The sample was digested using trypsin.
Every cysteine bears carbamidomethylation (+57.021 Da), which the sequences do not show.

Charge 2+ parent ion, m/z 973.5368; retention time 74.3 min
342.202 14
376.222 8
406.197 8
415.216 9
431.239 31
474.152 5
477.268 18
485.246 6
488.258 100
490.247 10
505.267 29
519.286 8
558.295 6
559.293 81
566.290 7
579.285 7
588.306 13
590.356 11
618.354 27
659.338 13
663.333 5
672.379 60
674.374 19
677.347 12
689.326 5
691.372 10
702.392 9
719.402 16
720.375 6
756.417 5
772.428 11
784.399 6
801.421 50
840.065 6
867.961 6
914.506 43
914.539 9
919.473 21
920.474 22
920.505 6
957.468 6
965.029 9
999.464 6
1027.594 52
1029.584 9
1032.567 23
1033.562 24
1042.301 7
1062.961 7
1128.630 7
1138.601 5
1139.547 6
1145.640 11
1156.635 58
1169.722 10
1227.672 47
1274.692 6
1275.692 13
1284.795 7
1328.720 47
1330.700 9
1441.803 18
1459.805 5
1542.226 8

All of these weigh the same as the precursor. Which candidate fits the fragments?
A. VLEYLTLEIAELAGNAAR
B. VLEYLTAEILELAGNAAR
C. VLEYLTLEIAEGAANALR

Answer: B, VLEYLTAEILELAGNAAR.

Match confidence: 99%
Peaks accounted for: b3 at 342.202, int LEY at 406.197, y4 at 431.239, y5 at 488.258, b4 at 505.267, int LEYL at 519.286, y6 at 559.293, a5 at 590.356, b5 at 618.354, y7 at 672.379, b6 at 719.402, b7-H2O at 772.428, y8-NH3 at 784.399, y8 at 801.421, y9 at 914.506, b8 at 919.473, b8 13C at 920.474, parent-NH3^2+ at 965.029, y10 at 1027.594, b9 at 1032.567, b9 13C at 1033.562, b10 at 1145.640, y11 at 1156.635, y12 at 1227.672, b11 at 1274.692, y13 at 1328.720, y14 at 1441.803